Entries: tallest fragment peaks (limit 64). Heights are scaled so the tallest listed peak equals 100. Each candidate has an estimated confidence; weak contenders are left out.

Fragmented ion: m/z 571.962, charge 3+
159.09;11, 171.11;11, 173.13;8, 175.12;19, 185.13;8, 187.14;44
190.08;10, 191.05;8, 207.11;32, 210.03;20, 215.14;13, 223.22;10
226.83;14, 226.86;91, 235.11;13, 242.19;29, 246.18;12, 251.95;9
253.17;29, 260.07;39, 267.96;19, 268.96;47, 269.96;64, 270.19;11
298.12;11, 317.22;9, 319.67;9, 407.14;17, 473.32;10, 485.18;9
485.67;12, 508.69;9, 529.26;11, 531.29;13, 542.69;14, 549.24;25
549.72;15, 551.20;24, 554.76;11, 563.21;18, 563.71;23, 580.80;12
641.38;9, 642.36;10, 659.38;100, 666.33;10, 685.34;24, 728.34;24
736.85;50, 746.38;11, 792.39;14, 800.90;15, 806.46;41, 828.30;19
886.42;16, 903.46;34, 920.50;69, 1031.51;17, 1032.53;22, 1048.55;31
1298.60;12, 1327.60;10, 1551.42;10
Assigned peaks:
659.38 y6
920.50 y8
736.85 y13++
806.46 y7
903.46 y8-NH3
1048.55 y9
242.19 b2
685.34 y12++
728.34 y13-NH3++
1031.51 y9-NH3
800.90 y14++
792.39 y14-NH3++
246.18 y2
473.32 y4
666.33 b6
642.36 y6-NH3
641.38 y6-H2O
317.22 y3
Ranked matches:
1. LKCSSFQNFGERAVK (prob. 99%)
Mods: none
Chemical formula: C75H120N22O22S
Explained intensity: 37%
Bond coverage: 10 of 14
Protein match: Albumin (ALB, P35747)
Protein positions: 221-235
Neutral mass: 1712.864 Da
Residues whose order the peaks leave open: S4-F6, G10-E11, V14-K15

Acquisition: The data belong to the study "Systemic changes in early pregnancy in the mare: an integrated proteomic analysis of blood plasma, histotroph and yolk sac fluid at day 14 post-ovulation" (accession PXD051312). Source species: Equus caballus. The sample: health: non-pregnant; time: day 14 post-ovulation. Digestion was done with trypsin. The fragments were produced by HCD.